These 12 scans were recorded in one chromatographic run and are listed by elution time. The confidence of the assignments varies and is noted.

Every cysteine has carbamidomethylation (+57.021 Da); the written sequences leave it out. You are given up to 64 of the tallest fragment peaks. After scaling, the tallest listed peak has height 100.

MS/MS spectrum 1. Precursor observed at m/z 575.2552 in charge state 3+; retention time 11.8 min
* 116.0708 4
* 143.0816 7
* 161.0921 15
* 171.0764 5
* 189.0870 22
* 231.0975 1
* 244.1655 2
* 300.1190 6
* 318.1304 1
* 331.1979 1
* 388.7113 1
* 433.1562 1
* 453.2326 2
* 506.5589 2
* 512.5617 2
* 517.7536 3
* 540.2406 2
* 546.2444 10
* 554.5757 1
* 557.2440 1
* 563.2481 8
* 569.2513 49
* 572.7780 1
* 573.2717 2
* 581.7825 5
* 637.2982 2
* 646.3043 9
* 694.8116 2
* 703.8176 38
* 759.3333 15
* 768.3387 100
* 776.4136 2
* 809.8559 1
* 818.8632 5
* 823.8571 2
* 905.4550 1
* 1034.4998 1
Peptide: STEDEQEETSKESPK
Confidence: 99%
Theoretical neutral mass: 1722.7432 Da
Precursor neutral mass: 1722.744 Da
Assignments: a2 at 161.0921, b2-H2O at 171.0764, b2 at 189.0870, int TE at 231.0975, y2 at 244.1655, b3-H2O at 300.1190, b3 at 318.1304, y3 at 331.1979, y7(2+) at 388.7113, b4 at 433.1562, y8(2+) at 453.2326, y13(3+) at 512.5617, y9(2+) at 517.7536, y14(3+) at 546.2444, parent-H2O(3+) at 569.2513, y10-H2O(2+) at 572.7780, y10-NH3(2+) at 573.2717, y10(2+) at 581.7825, y11-H2O(2+) at 637.2982, y11(2+) at 646.3043, y12-H2O(2+) at 694.8116, y12(2+) at 703.8176, y13-H2O(2+) at 759.3333, y13(2+) at 768.3387, y7 at 776.4136, y14-H2O(2+) at 809.8559, y14(2+) at 818.8632, y8 at 905.4550, y9 at 1034.4998

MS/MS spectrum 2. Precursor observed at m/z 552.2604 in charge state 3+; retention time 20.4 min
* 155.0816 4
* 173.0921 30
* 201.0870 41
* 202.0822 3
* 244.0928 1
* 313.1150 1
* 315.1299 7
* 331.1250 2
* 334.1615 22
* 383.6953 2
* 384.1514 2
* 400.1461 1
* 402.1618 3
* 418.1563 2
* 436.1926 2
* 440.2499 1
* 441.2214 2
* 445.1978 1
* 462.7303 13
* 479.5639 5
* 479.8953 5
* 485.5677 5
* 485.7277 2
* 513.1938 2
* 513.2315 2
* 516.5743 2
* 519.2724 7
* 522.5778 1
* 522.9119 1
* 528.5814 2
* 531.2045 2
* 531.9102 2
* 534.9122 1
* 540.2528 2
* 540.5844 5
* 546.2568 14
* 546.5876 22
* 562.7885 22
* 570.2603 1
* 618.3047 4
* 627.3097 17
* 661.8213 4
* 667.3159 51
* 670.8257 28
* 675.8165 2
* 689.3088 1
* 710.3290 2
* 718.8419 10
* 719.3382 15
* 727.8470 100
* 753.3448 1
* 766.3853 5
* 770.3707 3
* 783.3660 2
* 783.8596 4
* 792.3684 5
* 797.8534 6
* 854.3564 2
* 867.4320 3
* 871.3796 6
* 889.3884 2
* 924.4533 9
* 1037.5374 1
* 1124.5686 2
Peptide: AENSESLGTVPEHER
Confidence: 99%
Theoretical neutral mass: 1653.7594 Da
Precursor neutral mass: 1653.759 Da
Assignments: a2 at 173.0921, b2 at 201.0870, int NS at 202.0822, int EN at 244.0928, int ENS-H2O at 313.1150, b3 at 315.1299, int ENS at 331.1250, y5(2+) at 334.1615, y6(2+) at 383.6953, b4-H2O at 384.1514, b4 at 402.1618, int NSES at 418.1563, y3 at 441.2214, y8(2+) at 462.7303, y13(3+) at 485.5677, b5-H2O at 513.1938, y9(2+) at 519.2724, y14(3+) at 528.5814, b5 at 531.2045, parent-H2O(3+) at 546.2568, parent-NH3(3+) at 546.5876, y10(2+) at 562.7885, y4 at 570.2603, y11-H2O(2+) at 618.3047, y11(2+) at 627.3097, y12-H2O(2+) at 661.8213, y5 at 667.3159, y12(2+) at 670.8257, y13-H2O(2+) at 718.8419, y13-NH3(2+) at 719.3382, y13(2+) at 727.8470, y6 at 766.3853, y14-H2O(2+) at 783.3660, y14-NH3(2+) at 783.8596, y14(2+) at 792.3684, y7 at 867.4320, b9-H2O at 871.3796, b9 at 889.3884, y8 at 924.4533, y9 at 1037.5374, y10 at 1124.5686

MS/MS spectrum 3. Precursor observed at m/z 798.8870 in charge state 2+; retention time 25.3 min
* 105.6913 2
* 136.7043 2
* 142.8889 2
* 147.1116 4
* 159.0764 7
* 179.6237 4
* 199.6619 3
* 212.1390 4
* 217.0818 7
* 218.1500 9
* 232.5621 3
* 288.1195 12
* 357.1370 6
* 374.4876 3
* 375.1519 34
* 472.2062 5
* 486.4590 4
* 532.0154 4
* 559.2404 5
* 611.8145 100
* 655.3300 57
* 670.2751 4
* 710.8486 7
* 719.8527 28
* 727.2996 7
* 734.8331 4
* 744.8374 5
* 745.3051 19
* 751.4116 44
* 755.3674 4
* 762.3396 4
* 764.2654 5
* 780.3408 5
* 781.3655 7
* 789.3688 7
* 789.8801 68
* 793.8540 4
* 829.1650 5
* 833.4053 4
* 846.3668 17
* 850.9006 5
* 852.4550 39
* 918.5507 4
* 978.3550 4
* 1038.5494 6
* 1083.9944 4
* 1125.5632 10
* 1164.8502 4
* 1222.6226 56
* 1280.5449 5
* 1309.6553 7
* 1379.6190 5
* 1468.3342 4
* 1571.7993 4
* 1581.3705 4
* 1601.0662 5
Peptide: SAESPSWTPAEHVAK
Confidence: 99%
Theoretical neutral mass: 1595.7580 Da
Precursor neutral mass: 1595.759 Da
Assignments: y1 at 147.1116, b2 at 159.0764, int ES at 217.0818, y2 at 218.1500, b3 at 288.1195, b4-H2O at 357.1370, b4 at 375.1519, b5 at 472.2062, b6 at 559.2404, y11(2+) at 611.8145, y12(2+) at 655.3300, y13-H2O(2+) at 710.8486, y13(2+) at 719.8527, b7-H2O at 727.2996, b7 at 745.3051, y7 at 751.4116, y14(2+) at 755.3674, parent-H2O(2+) at 789.8801, b8 at 846.3668, y8 at 852.4550, y9 at 1038.5494, y10 at 1125.5632, y11 at 1222.6226, b12 at 1280.5449, y12 at 1309.6553, b13 at 1379.6190

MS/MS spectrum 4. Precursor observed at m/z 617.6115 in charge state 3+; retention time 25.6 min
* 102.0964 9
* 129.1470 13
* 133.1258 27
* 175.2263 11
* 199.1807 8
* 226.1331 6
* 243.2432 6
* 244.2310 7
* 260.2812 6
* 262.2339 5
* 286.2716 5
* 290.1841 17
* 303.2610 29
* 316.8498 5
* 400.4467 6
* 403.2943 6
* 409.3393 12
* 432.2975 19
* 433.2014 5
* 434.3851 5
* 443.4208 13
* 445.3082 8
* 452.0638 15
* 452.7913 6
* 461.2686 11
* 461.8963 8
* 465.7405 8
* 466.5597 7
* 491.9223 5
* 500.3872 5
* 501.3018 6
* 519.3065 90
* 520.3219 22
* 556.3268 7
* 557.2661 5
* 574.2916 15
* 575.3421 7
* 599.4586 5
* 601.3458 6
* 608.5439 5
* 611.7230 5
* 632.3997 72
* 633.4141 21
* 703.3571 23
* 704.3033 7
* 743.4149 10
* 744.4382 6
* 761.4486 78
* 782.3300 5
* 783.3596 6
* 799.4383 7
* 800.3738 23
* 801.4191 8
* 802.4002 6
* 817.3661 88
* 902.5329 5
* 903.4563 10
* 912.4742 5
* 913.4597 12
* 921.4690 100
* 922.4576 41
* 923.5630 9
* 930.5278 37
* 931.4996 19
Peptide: KNSDEENICELSEQR
Confidence: 60%
Also possible: other [40%]
Precursor neutral mass: 1849.813 Da
Assignments: nothing assigned

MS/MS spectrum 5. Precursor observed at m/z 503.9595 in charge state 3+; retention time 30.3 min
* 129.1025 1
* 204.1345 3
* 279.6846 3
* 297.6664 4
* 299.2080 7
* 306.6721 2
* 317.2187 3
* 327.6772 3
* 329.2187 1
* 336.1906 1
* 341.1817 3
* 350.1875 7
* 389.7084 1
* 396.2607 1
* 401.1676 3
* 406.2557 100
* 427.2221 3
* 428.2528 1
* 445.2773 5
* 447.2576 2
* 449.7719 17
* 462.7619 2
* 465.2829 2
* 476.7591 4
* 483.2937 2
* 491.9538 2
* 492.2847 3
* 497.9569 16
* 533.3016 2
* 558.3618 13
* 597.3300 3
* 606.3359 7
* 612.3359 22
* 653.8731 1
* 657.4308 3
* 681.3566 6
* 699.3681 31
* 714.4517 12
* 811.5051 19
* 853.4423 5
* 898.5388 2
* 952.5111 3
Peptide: KAVPSESPGVLQLGK
Confidence: 99%
Theoretical neutral mass: 1508.8562 Da
Precursor neutral mass: 1508.857 Da
Assignments: y1-H2O at 129.1025, y2 at 204.1345, y5(2+) at 279.6846, b6-H2O(2+) at 297.6664, b3 at 299.2080, b6(2+) at 306.6721, y3 at 317.2187, y6(2+) at 329.2187, b7-H2O(2+) at 341.1817, b7(2+) at 350.1875, b8-H2O(2+) at 389.7084, b4 at 396.2607, int PSES at 401.1676, y8(2+) at 406.2557, b9(2+) at 427.2221, y4-NH3 at 428.2528, y4 at 445.2773, y9(2+) at 449.7719, b5-H2O at 465.2829, b10(2+) at 476.7591, b5 at 483.2937, parent-H2O(3+) at 497.9569, b11(2+) at 533.3016, y5 at 558.3618, b12(2+) at 597.3300, y12(2+) at 606.3359, b6 at 612.3359, b13(2+) at 653.8731, y6 at 657.4308, b7-H2O at 681.3566, b7 at 699.3681, y7 at 714.4517, y8 at 811.5051, b9 at 853.4423, y9 at 898.5388, b10 at 952.5111

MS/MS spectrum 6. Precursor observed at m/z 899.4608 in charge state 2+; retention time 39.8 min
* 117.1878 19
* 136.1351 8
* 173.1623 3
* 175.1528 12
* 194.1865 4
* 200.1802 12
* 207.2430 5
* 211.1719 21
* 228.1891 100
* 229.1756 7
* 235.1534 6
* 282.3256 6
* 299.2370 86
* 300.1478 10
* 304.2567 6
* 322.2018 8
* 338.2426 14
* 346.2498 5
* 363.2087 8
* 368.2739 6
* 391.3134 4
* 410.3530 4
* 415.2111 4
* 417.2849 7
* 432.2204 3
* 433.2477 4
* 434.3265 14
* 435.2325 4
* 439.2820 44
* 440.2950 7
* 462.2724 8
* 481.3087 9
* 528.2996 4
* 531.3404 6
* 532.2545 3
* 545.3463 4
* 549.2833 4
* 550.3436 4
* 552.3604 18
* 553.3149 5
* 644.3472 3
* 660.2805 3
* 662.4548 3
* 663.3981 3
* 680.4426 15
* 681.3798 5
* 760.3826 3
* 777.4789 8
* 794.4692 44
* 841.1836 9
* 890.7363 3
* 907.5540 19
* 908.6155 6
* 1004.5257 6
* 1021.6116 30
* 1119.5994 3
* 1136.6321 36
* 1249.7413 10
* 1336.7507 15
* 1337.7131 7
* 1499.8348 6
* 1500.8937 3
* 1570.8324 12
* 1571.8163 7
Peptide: VQAYSIDNLNQITYR
Confidence: 60%
Also possible: other [40%]
Precursor neutral mass: 1796.907 Da
Assignments: b6-H2O at 644.3472, y8-NH3 at 1004.5257

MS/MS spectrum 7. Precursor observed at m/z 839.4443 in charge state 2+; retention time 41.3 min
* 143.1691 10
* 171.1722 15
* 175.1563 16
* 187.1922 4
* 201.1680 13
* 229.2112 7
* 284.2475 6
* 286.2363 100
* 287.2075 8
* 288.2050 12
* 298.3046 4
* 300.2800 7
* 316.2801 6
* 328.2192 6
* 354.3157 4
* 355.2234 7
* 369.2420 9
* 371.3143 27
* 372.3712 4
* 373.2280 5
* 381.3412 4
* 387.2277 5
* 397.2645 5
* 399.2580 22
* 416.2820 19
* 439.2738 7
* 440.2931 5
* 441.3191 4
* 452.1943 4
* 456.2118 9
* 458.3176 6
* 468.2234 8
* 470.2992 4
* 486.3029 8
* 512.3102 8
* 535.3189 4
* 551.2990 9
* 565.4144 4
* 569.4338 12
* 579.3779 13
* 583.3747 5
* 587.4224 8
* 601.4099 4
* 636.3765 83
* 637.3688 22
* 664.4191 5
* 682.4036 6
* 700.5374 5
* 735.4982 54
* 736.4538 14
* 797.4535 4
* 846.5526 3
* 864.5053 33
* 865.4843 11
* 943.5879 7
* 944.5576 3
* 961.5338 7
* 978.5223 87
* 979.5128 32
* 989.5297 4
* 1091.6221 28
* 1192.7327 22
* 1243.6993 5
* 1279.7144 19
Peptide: VADLSTLNEVGYQIR
Confidence: 60%
Also possible: other [40%]
Precursor neutral mass: 1676.874 Da
Assignments: y2 at 288.2050

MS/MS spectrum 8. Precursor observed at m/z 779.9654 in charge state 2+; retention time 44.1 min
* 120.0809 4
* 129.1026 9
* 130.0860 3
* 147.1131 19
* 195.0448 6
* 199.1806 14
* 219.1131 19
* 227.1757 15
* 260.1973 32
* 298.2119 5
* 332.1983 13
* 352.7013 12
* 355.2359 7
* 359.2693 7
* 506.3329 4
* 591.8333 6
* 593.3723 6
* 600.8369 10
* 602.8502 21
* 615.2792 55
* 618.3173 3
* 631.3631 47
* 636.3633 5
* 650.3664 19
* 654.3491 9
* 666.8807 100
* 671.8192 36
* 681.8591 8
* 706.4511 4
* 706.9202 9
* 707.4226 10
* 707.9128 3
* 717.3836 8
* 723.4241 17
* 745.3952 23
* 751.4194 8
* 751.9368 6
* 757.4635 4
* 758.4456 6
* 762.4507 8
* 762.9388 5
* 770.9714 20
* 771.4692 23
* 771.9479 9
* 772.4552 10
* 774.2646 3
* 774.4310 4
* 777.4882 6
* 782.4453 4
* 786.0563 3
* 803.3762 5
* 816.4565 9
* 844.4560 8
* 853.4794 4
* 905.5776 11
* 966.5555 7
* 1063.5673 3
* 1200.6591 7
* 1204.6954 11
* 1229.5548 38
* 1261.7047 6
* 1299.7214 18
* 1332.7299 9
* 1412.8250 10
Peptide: LLAGPSDKALSFVLK
Confidence: 99%
Theoretical neutral mass: 1557.9130 Da
Precursor neutral mass: 1557.916 Da
Assignments: immonium F at 120.0809, y1-H2O at 129.1026, y1-NH3 at 130.0860, y1 at 147.1131, a2 at 199.1806, b2 at 227.1757, y2 at 260.1973, b3 at 298.2119, b4 at 355.2359, y3 at 359.2693, y4 at 506.3329, b12-H2O(2+) at 591.8333, y5 at 593.3723, b12(2+) at 600.8369, y11(2+) at 602.8502, y12(2+) at 631.3631, b13(2+) at 650.3664, b7 at 654.3491, y13(2+) at 666.8807, y6 at 706.4511, b14(2+) at 706.9202, b14(2+) iso1 at 707.4226, y14(2+) at 723.4241, parent-H2O(2+) at 770.9714, parent-H2O(2+) iso1 at 771.4692, y7 at 777.4882, b8 at 782.4453, b9 at 853.4794, y8 at 905.5776, b10 at 966.5555, b12 at 1200.6591, y11 at 1204.6954, y12 at 1261.7047, b13 at 1299.7214, y13 at 1332.7299, b14 at 1412.8250

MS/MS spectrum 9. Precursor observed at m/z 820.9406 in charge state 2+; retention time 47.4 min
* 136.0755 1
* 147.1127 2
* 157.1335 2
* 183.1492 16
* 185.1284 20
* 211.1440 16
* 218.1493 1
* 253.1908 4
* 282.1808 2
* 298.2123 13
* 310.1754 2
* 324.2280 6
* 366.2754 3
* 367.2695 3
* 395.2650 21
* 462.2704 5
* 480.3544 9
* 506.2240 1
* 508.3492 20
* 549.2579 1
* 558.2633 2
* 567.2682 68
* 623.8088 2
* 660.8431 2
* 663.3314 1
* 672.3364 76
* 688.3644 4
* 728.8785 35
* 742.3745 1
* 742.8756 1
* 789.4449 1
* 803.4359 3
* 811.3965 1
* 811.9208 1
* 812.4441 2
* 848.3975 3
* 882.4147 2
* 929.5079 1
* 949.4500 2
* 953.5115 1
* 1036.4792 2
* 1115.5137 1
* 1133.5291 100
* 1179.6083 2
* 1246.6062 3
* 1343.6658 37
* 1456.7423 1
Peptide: LALPIPSTCPEPFAK
Confidence: 99%
Theoretical neutral mass: 1639.8644 Da
Precursor neutral mass: 1639.867 Da
Assignments: y1 at 147.1127, a2 at 157.1335, int LP-CO at 183.1492, b2 at 185.1284, int LP at 211.1440, y2 at 218.1493, int ALP at 282.1808, b3 at 298.2123, int LPI at 324.2280, a4 at 367.2695, b4 at 395.2650, y4 at 462.2704, a5 at 480.3544, b5 at 508.3492, y10-H2O(2+) at 558.2633, y10(2+) at 567.2682, y11(2+) at 623.8088, y12-H2O(2+) at 663.3314, y12(2+) at 672.3364, y6 at 688.3644, y13(2+) at 728.8785, y7 at 848.3975, y8 at 949.4500, b9 at 953.5115, y9 at 1036.4792, y10-H2O at 1115.5137, y10 at 1133.5291, b11 at 1179.6083, y11 at 1246.6062, y12 at 1343.6658, y13 at 1456.7423

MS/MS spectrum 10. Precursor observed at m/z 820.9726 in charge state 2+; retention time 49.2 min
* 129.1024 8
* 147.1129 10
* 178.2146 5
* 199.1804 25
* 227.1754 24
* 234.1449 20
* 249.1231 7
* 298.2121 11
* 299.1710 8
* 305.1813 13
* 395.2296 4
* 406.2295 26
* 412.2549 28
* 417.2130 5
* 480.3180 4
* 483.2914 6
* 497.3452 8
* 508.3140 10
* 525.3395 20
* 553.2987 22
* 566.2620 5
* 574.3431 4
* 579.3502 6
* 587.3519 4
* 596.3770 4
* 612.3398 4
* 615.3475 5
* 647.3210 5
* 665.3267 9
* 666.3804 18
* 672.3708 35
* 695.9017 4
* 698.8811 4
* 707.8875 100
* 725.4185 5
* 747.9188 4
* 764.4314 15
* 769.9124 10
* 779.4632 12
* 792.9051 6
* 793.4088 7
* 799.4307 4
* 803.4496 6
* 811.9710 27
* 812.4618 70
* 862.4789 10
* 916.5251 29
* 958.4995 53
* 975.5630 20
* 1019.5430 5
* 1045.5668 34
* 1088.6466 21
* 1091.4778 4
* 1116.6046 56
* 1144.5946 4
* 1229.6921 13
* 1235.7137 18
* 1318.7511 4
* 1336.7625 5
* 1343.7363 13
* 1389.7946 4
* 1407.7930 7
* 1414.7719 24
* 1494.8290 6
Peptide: LIANLAEHILFTASK
Confidence: 99%
Theoretical neutral mass: 1639.9297 Da
Precursor neutral mass: 1639.931 Da
Assignments: y1-H2O at 129.1024, y1 at 147.1129, a2 at 199.1804, b2 at 227.1754, y2 at 234.1449, int FT at 249.1231, b3 at 298.2121, int IAN at 299.1710, y3 at 305.1813, b4-NH3 at 395.2296, y4 at 406.2295, b4 at 412.2549, a5 at 497.3452, b5-NH3 at 508.3140, b5 at 525.3395, y5 at 553.2987, b6-NH3 at 579.3502, b6 at 596.3770, y11(2+) at 615.3475, y6 at 666.3804, y12(2+) at 672.3708, y13-H2O(2+) at 698.8811, y13(2+) at 707.8875, b7 at 725.4185, b14(2+) at 747.9188, y14(2+) at 764.4314, y7 at 779.4632, parent-H2O(2+) at 811.9710, parent-NH3(2+) at 812.4618, b8 at 862.4789, y8 at 916.5251, b9 at 975.5630, y9 at 1045.5668, b10 at 1088.6466, y10 at 1116.6046, y11 at 1229.6921, b11 at 1235.7137, b12-H2O at 1318.7511, b12 at 1336.7625, y12 at 1343.7363, b13-H2O at 1389.7946, b13 at 1407.7930, y13 at 1414.7719, b14 at 1494.8290

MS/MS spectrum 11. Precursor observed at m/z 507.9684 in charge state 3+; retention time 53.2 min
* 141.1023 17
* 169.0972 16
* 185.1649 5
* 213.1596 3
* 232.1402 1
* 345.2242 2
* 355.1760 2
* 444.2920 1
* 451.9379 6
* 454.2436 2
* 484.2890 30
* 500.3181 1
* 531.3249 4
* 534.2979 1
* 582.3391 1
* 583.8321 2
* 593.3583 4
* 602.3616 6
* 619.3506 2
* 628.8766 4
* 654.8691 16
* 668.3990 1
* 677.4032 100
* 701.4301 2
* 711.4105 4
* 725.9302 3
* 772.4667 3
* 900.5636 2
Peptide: APPAWVKAVASVLGR
Confidence: 99%
Theoretical neutral mass: 1520.8827 Da
Precursor neutral mass: 1520.883 Da
Assignments: a2 at 141.1023, b2 at 169.0972, int VL-CO at 185.1649, int VL at 213.1596, y2 at 232.1402, y3 at 345.2242, int PAW at 355.1760, y4 at 444.2920, y13(3+) at 451.9379, int PAWV at 454.2436, y14(3+) at 484.2890, y10(2+) at 500.3181, y5 at 531.3249, int PAWVK at 582.3391, y11(2+) at 593.3583, y6 at 602.3616, y12(2+) at 628.8766, y13-H2O(2+) at 668.3990, y13(2+) at 677.4032, y7 at 701.4301, y14(2+) at 725.9302, y8 at 772.4667, y9 at 900.5636

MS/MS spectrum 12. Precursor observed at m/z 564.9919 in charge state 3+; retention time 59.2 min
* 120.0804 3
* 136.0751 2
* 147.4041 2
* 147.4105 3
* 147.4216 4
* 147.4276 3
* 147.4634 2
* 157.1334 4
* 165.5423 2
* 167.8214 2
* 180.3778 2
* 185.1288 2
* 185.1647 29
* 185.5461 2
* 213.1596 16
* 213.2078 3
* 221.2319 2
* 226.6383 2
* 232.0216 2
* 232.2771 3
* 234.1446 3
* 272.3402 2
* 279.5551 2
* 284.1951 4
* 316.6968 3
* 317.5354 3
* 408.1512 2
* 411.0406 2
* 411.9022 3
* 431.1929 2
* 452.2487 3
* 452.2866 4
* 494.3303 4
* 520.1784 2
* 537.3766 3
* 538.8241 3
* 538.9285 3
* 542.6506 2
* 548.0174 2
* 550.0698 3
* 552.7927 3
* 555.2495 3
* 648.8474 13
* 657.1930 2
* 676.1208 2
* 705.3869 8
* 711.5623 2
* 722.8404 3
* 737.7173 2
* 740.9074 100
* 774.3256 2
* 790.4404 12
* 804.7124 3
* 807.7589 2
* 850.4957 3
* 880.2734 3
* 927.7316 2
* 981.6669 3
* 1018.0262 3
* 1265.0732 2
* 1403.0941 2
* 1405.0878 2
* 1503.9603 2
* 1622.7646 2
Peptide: LVAIMDSLFDKLLSK
Confidence: 90%
Theoretical neutral mass: 1691.9532 Da
Precursor neutral mass: 1691.954 Da
Assignments: immonium F at 120.0804, int AI-CO at 157.1334, int AI at 185.1288, a2 at 185.1647, b2 at 213.1596, y2 at 234.1446, b3 at 284.1951, int AIMD at 431.1929, y11(2+) at 648.8474, y12(2+) at 705.3869, y13(2+) at 740.9074, y14(2+) at 790.4404, y7 at 850.4957

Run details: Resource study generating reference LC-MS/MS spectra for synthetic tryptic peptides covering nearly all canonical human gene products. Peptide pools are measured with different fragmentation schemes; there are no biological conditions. Sample details: run type: standard. Tandem mass spectra were obtained by HCD. The sample consists of synthetic peptides.